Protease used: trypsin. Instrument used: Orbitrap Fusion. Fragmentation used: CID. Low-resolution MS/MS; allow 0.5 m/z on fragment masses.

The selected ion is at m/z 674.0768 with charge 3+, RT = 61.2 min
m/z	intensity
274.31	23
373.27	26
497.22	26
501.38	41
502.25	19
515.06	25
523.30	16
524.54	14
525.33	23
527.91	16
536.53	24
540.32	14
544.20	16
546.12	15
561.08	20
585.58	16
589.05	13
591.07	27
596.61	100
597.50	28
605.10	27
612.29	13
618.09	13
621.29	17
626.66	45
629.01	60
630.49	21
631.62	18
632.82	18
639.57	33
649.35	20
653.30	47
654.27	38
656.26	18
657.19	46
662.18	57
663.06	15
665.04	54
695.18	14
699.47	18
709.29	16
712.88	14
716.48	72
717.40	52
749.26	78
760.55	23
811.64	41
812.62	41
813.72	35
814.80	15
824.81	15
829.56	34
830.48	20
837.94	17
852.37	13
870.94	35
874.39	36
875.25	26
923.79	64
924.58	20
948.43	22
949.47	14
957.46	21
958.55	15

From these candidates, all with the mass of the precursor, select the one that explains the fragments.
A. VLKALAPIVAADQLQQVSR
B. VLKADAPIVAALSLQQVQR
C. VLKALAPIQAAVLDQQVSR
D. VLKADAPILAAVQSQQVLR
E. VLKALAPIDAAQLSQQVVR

E, peptide VLKALAPIDAAQLSQQVVR. Series b and y, matched ions: 6 for A, 4 for B, 6 for C, 6 for D and 17 for E.

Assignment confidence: 0.99
Labelled peaks: 274.31 = y2, 373.27 = y3, 501.38 = y4, 716.48 = y6, 829.56 = y7, 957.46 = y8, 515.06 = y9 2+, 712.88 = y13 2+, 596.61 = b12 2+, 653.30 = b13 2+, 760.55 = b15 2+, 824.81 = b16 2+, 874.39 = b17 2+, 923.79 = b18 2+, 699.47 = y6-NH3, 830.48 = y7 isotope, 958.55 = y8 isotope